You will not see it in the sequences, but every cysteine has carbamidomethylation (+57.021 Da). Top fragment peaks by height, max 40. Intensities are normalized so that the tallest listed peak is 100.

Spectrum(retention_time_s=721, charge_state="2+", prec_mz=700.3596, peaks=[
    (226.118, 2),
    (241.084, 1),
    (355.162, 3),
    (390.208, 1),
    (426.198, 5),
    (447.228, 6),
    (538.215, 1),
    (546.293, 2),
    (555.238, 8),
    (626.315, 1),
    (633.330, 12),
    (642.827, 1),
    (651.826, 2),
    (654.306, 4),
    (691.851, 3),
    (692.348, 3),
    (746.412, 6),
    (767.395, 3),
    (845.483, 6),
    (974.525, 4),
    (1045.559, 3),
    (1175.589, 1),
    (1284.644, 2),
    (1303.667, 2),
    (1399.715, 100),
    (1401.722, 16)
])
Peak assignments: 1399.715 [precursor], 633.330 [y7], 555.238 [b5], 447.228 [y5], 746.412 [y8], 845.483 [y9], 426.198 [b4], 654.306 [b6], 974.525 [y10], 692.348 [precursor-NH3^2+ iso1], 691.851 [precursor-NH3^2+], 767.395 [b7], 1045.559 [y11], 355.162 [b3], 226.118 [b2], 1284.644 [y13-H2O], 651.826 [y13^2+], 546.293 [y6], 538.215 [b5-NH3], 626.315 [a6], 390.208 [y4], 642.827 [y13-H2O^2+]
Candidate sequences:
* PQEAEVISVGTGGR | 0.99
Modifications: none
Molecular formula: C58H98N18O22
Precursor error: -4.0 ppm
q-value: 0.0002
Residues whose order the peaks leave open: T11-R14

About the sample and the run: The analysed material came from Akkermansia muciniphila ATCC BAA-835. Sample details: strain: ATCC BAA-835; treatment: monoculture; medium: BHI base medium; material: cell pellet; time: 24 h. The digestion used trypsin. The peptides were measured on timsTOF Pro.